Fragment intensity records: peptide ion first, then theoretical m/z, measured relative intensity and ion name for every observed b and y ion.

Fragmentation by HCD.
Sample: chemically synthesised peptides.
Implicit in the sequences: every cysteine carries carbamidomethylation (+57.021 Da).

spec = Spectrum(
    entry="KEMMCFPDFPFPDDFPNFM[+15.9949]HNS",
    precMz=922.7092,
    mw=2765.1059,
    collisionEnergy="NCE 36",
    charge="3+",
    peakList={106.050: (3, "y1"), 220.093: (9, "y2"), 258.145: (11, "b2"), 340.632: (3, "b5²⁺"), 357.152: (70, "y3"), 389.185: (19, "b3"), 431.679: (22, "y7²⁺"), 504.187: (28, "y4"), 520.226: (22, "b4"), 593.740: (6, "b9²⁺"), 651.255: (26, "y5"), 668.767: (42, "y11²⁺"), 680.256: (31, "b5"), 765.298: (13, "y6"), 827.325: (78, "b6"), 862.351: (100, "y7"), 864.362: (11, "y14²⁺"), 924.378: (5, "b7"), 1009.420: (19, "y8"), 1039.405: (70, "b8"), 1124.447: (11, "y9"), 1186.473: (76, "b9"), 1239.474: (11, "y10"), 1336.526: (32, "y11"), 1430.594: (10, "b11")}
)

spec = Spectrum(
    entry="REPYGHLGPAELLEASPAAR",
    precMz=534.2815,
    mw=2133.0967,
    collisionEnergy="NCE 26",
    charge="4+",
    peakList={175.119: (13, "y1"), 207.627: (11, "y4²⁺"), 246.156: (1, "y2"), 251.143: (6, "y5²⁺"), 317.193: (2, "y3"), 414.246: (37, "y4"), 440.895: (2, "b12³⁺"), 478.589: (2, "b13³⁺"), 501.278: (33, "y5"), 530.286: (7, "y16³⁺"), 539.775: (9, "b10²⁺"), 572.315: (39, "y6"), 574.293: (2, "b16³⁺"), 604.296: (88, "b11²⁺"), 612.833: (2, "y12²⁺"), 660.838: (100, "b12²⁺"), 701.358: (37, "y7"), 717.380: (26, "b13²⁺"), 740.347: (6, "b6"), 781.902: (25, "b14²⁺"), 814.442: (7, "y8"), 817.420: (7, "b15²⁺"), 853.432: (2, "b7")}
)

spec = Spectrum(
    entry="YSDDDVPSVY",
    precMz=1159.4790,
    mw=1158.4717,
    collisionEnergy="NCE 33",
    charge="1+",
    peakList={182.081: (18, "y1"), 251.103: (22, "b2"), 281.150: (49, "y2"), 366.130: (9, "b3"), 368.182: (11, "y3"), 465.234: (100, "y4"), 481.157: (26, "b4"), 564.303: (4, "y5"), 596.183: (48, "b5"), 695.252: (11, "b6"), 879.337: (8, "b8"), 978.405: (1, "b9")}
)

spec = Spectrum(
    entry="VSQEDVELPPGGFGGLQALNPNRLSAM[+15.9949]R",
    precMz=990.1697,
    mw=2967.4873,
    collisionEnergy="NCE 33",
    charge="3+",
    peakList={175.119: (17, "y1"), 187.108: (4, "b2"), 297.157: (6, "y5²⁺"), 315.166: (5, "b3"), 444.209: (6, "b4"), 559.236: (17, "b5"), 658.304: (5, "b6"), 787.347: (10, "b7"), 807.431: (4, "y15²⁺"), 900.431: (4, "b8"), 909.476: (4, "y17²⁺"), 937.986: (4, "y18²⁺"), 986.513: (13, "y19²⁺"), 1035.039: (100, "y20²⁺"), 1091.581: (14, "y21²⁺"), 1156.102: (15, "y22²⁺"), 1205.637: (6, "y23²⁺"), 1263.150: (4, "y24²⁺"), 1327.671: (4, "y25²⁺")}
)

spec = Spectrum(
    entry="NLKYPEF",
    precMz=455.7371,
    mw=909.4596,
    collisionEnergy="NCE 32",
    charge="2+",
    peakList={166.086: (100, "y1"), 228.134: (15, "b2"), 295.129: (4, "y2"), 308.676: (1, "b5²⁺"), 342.174: (3, "y5²⁺"), 356.229: (13, "b3"), 392.182: (63, "y3"), 519.293: (54, "b4"), 555.245: (14, "y4"), 616.345: (4, "b5"), 683.340: (15, "y5"), 745.388: (6, "b6"), 796.424: (2, "y6")}
)

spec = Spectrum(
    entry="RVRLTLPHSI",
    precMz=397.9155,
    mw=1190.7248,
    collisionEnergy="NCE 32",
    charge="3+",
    peakList={110.071: (59, "imm(H)"), 132.102: (16, "y1"), 206.643: (7, "b3²⁺"), 219.134: (23, "y2"), 256.177: (1, "b2"), 263.185: (1, "b4²⁺"), 313.708: (14, "b5²⁺"), 356.193: (3, "y3"), 370.250: (79, "b6²⁺"), 412.278: (1, "b3"), 418.777: (100, "b7²⁺"), 453.246: (3, "y4"), 487.306: (30, "b8²⁺"), 525.362: (1, "b4"), 530.822: (4, "b9²⁺"), 626.410: (1, "b5"), 739.494: (5, "b6"), 836.547: (6, "b7")}
)

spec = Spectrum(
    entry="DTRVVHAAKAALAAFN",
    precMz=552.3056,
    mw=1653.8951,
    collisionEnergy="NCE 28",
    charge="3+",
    peakList={133.061: (70, "y1"), 217.082: (1, "b2"), 280.129: (35, "y2"), 351.166: (3, "y3"), 354.693: (7, "b6²⁺"), 373.183: (1, "b3"), 390.212: (3, "b7²⁺"), 403.232: (1, "y8²⁺"), 422.203: (1, "y4"), 425.730: (1, "b8²⁺"), 472.251: (2, "b4"), 474.269: (1, "y10²⁺"), 489.778: (1, "b9²⁺"), 525.296: (4, "b10²⁺"), 535.287: (1, "y5"), 560.815: (10, "b11²⁺"), 571.320: (7, "b5"), 617.357: (12, "b12²⁺"), 652.875: (30, "b13²⁺"), 688.394: (100, "b14²⁺"), 708.379: (7, "b6"), 761.928: (46, "b15²⁺"), 779.416: (4, "b7"), 850.453: (6, "b8"), 876.494: (1, "y9"), 947.531: (1, "y10"), 978.548: (1, "b9"), 1049.585: (1, "b10"), 1120.622: (1, "b11")}
)

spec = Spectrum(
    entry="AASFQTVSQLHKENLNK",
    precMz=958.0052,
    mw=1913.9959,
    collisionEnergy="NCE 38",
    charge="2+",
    peakList={143.081: (39, "b2"), 147.113: (14, "y1"), 230.114: (100, "b3"), 261.156: (52, "y2"), 374.240: (10, "y3"), 377.182: (38, "b4"), 488.283: (25, "y4"), 505.241: (5, "b5"), 606.288: (6, "b6"), 617.325: (45, "y5"), 705.357: (17, "b7"), 745.420: (67, "y6"), 882.479: (71, "y7"), 995.563: (19, "y8"), 1210.654: (58, "y10"), 1309.722: (21, "y11"), 1410.770: (21, "y12")}
)

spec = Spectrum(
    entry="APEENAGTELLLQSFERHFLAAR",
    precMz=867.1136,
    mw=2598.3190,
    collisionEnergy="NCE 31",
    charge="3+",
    peakList={169.097: (29, "b2"), 175.119: (15, "y1"), 298.140: (29, "b3"), 427.182: (16, "b4"), 435.756: (4, "y7²⁺"), 541.225: (16, "b5"), 573.812: (3, "y9²⁺"), 612.262: (15, "b6"), 617.328: (6, "y10²⁺"), 681.357: (11, "y11²⁺"), 737.899: (11, "y12²⁺"), 794.441: (11, "y13²⁺"), 850.983: (20, "y14²⁺"), 915.505: (18, "y15²⁺"), 966.029: (19, "y16²⁺"), 994.539: (100, "y17²⁺"), 1030.058: (56, "y18²⁺"), 1085.532: (6, "b19²⁺"), 1087.079: (64, "y19²⁺"), 1151.601: (39, "y20²⁺"), 1216.122: (45, "y21²⁺")}
)

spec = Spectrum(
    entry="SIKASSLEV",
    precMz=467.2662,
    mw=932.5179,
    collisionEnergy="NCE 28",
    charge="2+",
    peakList={118.086: (100, "y1"), 201.123: (18, "b2"), 247.129: (14, "y2"), 287.663: (1, "b6²⁺"), 329.218: (4, "b3"), 344.205: (2, "b7²⁺"), 360.213: (1, "y3"), 400.255: (11, "b4"), 408.727: (4, "b8²⁺"), 487.287: (75, "b5"), 534.277: (1, "y5"), 574.320: (45, "b6"), 605.314: (1, "y6"), 687.404: (63, "b7"), 733.409: (38, "y7"), 816.446: (42, "b8"), 846.493: (1, "y8")}
)

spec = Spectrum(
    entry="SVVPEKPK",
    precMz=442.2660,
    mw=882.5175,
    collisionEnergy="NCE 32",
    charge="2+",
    peakList={147.113: (1, "y1"), 187.108: (86, "b2"), 244.166: (14, "y2"), 286.176: (7, "b3"), 299.682: (37, "y5²⁺"), 349.216: (11, "y6²⁺"), 372.261: (12, "y3"), 501.303: (6, "y4"), 598.356: (100, "y5"), 697.424: (27, "y6"), 796.493: (1, "y7")}
)

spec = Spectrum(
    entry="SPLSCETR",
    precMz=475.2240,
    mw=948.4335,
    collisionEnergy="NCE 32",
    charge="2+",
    peakList={175.119: (4, "y1"), 185.092: (28, "b2"), 276.167: (15, "y2"), 283.124: (1, "y4²⁺"), 298.176: (9, "b3"), 326.640: (1, "y5²⁺"), 383.182: (1, "y6²⁺"), 385.208: (2, "b4"), 405.209: (4, "y3"), 431.708: (35, "y7²⁺"), 565.240: (21, "y4"), 652.272: (100, "y5"), 765.356: (63, "y6"), 775.329: (2, "b7"), 862.409: (4, "y7")}
)

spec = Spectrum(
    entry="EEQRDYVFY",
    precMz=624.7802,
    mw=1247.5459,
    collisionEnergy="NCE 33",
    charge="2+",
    peakList={182.081: (47, "y1"), 259.092: (1, "b2"), 329.150: (41, "y2"), 543.252: (5, "b4"), 658.279: (24, "b5"), 821.342: (60, "b6"), 862.409: (4, "y6"), 920.411: (100, "b7"), 990.468: (5, "y7"), 1067.479: (24, "b8")}
)